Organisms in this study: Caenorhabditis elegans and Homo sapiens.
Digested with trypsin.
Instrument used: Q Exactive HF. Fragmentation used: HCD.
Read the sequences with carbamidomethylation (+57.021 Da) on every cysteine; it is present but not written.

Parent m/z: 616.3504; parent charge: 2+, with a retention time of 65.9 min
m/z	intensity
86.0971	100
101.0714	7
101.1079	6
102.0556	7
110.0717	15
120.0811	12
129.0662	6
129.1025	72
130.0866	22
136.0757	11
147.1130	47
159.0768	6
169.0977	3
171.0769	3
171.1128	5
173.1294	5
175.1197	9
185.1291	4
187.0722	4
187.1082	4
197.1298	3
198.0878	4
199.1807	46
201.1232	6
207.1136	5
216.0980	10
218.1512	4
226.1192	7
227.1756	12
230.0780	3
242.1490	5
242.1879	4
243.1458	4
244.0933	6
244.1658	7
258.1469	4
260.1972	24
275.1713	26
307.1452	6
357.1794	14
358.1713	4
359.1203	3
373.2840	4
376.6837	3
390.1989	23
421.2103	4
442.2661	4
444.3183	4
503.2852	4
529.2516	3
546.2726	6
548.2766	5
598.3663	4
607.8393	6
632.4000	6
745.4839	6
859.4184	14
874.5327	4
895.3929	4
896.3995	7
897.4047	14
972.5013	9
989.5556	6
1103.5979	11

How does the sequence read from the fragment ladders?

Since the precursor at m/z 616.3504 has charge 2+, its neutral mass is 1230.686 Da.

y ladder (C-terminus first), start = water + proton (19.018):
y1 147.1130: +128.0952 = K
y2 260.1972: +113.0842 = L/I
y3 373.2840: +113.0868 = L/I
y4 444.3183: +71.0343 = A
y6 632.4000: +188.0817 = a gap, perhaps G + M, or S + T
y7 745.4839: +113.0839 = L/I
y8 874.5327: +129.0488 = E
y9 989.5556: +115.0229 = D
y10 1103.5979: +114.0423 = N
From the final y ion to the whole peptide (MH+): 128.10 = K

The b series is read from the N-terminus and starts from a proton (1.007):
b2 243.1458: +242.1385 = a gap, perhaps E + L/I, or K + N
b3 358.1713: +115.0255 = D
b? 859.4184: +501.2471 = a gap, left open
b? 972.5013: +113.0829 = L/I
Between the last b ion and the whole peptide (MH+ - H2O): 241.18 = a gap, perhaps K + L/I

Reading, N- to C-terminus: KNDEL[188.0817]ALLK (unresolved stretches are given as masses). L = Leu or Ile.

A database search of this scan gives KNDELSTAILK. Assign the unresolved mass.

ST weighs 188.080, for the gap of 188.0817.
Calculated mass 1230.682 Da; observed 1230.686 Da.

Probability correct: 0.99
Ion assignments: immonium L/I = 86.0971; a1 = 101.1079; immonium E = 102.0556; y1-H2O = 129.1025; y1-NH3 = 130.0866; y1 = 147.1130; int LS-CO = 173.1294; int AI = 185.1291; int IL-CO = 199.1807; int LS = 201.1232; b2-NH3 = 226.1192; int IL = 227.1756; int ND = 230.0780; y2-H2O = 242.1879; b2 = 243.1458; y2 = 260.1972; b3 = 358.1713; int NDE = 359.1203; y3 = 373.2840; b8-H2O²⁺ = 421.2103; y4 = 444.3183; precursor-NH3²⁺ = 607.8393; y6 = 632.4000; y7 = 745.4839; b8 = 859.4184; y8 = 874.5327; b9 = 972.5013; y9 = 989.5556; y10 = 1103.5979